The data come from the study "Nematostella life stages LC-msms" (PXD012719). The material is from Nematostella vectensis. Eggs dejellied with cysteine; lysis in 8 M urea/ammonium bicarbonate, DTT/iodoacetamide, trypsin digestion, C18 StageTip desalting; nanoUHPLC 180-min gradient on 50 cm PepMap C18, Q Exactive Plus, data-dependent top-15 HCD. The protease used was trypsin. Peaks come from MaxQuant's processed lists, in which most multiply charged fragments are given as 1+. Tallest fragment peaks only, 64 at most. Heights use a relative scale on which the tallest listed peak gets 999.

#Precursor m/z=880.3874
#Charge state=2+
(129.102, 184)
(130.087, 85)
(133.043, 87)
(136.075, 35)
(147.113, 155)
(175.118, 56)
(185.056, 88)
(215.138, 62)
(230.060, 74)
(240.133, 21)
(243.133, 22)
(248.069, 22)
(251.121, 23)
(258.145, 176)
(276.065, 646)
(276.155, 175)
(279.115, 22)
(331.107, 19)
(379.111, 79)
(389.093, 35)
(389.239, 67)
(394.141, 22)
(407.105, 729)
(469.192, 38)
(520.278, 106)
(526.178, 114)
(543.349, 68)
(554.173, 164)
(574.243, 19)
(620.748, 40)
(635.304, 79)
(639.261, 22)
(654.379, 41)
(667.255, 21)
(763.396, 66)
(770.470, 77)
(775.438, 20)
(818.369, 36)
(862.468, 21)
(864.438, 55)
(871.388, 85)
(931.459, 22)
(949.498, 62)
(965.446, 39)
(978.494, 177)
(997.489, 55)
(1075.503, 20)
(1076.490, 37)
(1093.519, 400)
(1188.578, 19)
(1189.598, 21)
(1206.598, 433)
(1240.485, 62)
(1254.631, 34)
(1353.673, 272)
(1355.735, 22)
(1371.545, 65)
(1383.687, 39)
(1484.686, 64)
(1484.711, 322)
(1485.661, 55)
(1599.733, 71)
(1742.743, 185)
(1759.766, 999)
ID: C[Carbamidomethyl]DMFLDNTKDMIEK (99%)
Modified residues: carbamidomethylation on C1; Formula: C73H118N18O26S3; Monoisotopic mass: 1758.7627 Da; Precursor error: -1.4 ppm; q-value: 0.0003; Source protein: Glutathione transferase (NEMVEDRAFT_v1g192646, A7SR87); Species: Nematostella vectensis; Neutral mass: 1758.760 Da
Assigned peaks:
129.102,y1-18
130.087,y1-17
133.043,a1
147.113,y1
215.138,int IE-28
243.133,int IE
248.069,a2
251.121,int MF-28
258.145,y2-18
276.065,b2
276.155,y2
279.115,int MF
379.111,a3
389.093,b3-18
389.239,y3
394.141,int DMF
407.105,b3
520.278,y4
526.178,a4
554.173,b4
620.748,b10(2+)
635.304,y5
639.261,a5
667.255,b5
763.396,y6
864.438,y7
871.388,p-18(2+)
978.494,y8
1075.503,y9-18
1076.490,y9-17
1093.519,y9
1188.578,y10-18
1206.598,y10
1240.485,b10
1353.673,y11
1371.545,b11
1484.711,y12
1599.733,y13
1759.766,p